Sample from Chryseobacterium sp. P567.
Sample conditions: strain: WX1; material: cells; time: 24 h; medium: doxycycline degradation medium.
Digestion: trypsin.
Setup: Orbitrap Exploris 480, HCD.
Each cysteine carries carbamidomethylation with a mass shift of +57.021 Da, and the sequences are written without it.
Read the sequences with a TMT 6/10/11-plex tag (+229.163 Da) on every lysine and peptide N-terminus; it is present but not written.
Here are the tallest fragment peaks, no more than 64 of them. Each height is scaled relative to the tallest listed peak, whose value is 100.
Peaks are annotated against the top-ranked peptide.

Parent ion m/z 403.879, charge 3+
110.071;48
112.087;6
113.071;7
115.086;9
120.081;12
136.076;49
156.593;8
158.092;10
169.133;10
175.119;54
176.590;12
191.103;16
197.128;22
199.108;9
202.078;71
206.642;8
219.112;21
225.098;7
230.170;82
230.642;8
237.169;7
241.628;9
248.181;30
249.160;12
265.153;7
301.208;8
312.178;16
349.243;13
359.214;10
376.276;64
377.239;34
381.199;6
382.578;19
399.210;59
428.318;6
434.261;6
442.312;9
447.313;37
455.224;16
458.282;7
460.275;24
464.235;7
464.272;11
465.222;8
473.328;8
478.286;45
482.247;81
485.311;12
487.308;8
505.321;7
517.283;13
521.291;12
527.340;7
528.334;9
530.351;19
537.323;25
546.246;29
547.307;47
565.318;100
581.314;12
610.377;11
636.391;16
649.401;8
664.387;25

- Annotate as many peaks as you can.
  * 175.119 = y1
* 312.178 = y2
* 156.593 = y2(2+)
* 399.210 = y3
* 546.246 = y4
* 377.239 = b1
* 478.286 = b2
* 565.318 = b3
* 664.387 = b4
* 158.092 = y1-17
* 381.199 = y3-18
* 191.103 = y3-18(2+)
* 482.247 = y4-64
* 581.314 = y5-64
* 460.275 = b2-18
* 547.307 = b3-18
* 349.243 = a1
* 537.323 = a3
* 636.391 = a4
* 225.098 = SH internal
* 110.071 = immonium H
* 112.087 = immonium R-17
* 120.081 = immonium F
* 230.170 = intact tag

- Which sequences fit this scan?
  1. FTSVM(ox)SHR: secure, 99%

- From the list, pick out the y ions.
  y1, y2, y3 and y4.